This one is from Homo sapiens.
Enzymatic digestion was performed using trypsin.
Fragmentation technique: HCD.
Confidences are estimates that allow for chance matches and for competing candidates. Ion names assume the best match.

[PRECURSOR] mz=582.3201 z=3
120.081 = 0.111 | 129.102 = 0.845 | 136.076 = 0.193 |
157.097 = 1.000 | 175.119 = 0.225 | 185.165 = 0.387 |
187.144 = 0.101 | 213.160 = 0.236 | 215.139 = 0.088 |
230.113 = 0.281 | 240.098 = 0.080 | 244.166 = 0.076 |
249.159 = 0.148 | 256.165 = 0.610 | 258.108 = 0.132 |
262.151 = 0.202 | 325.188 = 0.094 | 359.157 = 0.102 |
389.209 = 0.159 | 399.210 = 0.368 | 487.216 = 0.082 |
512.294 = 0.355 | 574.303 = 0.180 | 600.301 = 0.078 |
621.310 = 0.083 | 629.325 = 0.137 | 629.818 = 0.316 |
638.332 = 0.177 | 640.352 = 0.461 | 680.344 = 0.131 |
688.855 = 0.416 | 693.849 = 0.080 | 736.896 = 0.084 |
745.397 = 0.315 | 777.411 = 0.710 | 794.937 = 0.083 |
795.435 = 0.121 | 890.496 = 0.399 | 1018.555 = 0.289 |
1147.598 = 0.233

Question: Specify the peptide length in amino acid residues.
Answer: 14 residues long.

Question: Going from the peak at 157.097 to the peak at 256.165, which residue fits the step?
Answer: Peak-to-peak difference 99.068; matches valine (V), residue mass 99.068.

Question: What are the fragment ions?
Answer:
175.12 → y1 +R
262.15 → y2 +S
399.21 → y3 +H
512.29 → y4 +L
640.35 → y5 +Q
777.41 → y6 +H
389.21 → y6++
890.50 → y7 +L
1018.56 → y8 +Q
1147.60 → y9 +E
574.30 → y9++
638.33 → y10++ +Q
688.86 → y11++ +T
745.40 → y12++ +L
794.94 → y13++ +V
157.10 → b1 +(carb)-L
256.17 → b2 +V
629.33 → y10-H2O++
629.82 → y10-NH3++
680.34 → y11-NH3++
129.10 → a1
185.17 → int VL-CO
187.14 → int LT-CO
213.16 → int VL
215.14 → int LT
230.11 → int TQ
240.10 → int QE-H2O
258.11 → int QE
359.16 → int TQE
487.22 → int TQEQ
795.44 → y13++ M+1

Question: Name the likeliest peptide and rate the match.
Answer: (carb)-LVLTQEQLHQLHSR
Conf.: 99%

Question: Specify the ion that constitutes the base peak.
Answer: m/z 157.097 is identified as b1, representing the first residue (L), charge 1+.

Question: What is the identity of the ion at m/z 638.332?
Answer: The signal at m/z 638.332 corresponds to y10++, namely the last 10 residues (QEQLHQLHSR), charge 2+.